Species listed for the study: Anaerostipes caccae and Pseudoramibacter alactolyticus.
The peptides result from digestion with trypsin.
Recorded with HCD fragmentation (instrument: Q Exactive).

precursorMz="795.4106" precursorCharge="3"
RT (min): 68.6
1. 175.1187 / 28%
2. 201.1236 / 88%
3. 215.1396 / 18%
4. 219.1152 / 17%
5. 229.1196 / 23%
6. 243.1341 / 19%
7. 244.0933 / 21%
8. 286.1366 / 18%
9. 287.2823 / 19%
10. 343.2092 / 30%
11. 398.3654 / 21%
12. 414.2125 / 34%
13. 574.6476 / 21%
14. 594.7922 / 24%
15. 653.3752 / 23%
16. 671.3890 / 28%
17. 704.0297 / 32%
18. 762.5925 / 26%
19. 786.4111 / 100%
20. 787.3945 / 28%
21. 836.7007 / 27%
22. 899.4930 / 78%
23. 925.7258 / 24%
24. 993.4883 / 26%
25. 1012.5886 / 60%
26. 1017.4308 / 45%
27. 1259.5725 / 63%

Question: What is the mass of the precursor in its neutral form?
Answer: 2383.210 Da, found by subtracting 1.00728 from the m/z and multiplying the difference by 3.

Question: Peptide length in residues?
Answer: It has 20 residues.

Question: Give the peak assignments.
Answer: {"y1": 175.12, "y3": 343.21, "y6": 671.39, "y7": 786.41, "y8": 899.49, "y9": 1012.59, "b3": 414.21, "b6": 787.39, "b8": 1017.43, "b10": 1259.57, "y6-H2O": 653.38, "int. ID-CO": 201.12, "int. IE-CO": 215.14, "int. ID": 229.12, "int. IE": 243.13}

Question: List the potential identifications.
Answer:
1. YLHEMIDDIEILIDEAKPAR (prob. 0.99)

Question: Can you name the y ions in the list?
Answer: y1, y3, y6, y7, y8 and y9.

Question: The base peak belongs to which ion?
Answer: At m/z 786.4111 the ion is y7, which denotes the last 7 residues (DEAKPAR), charge 1+.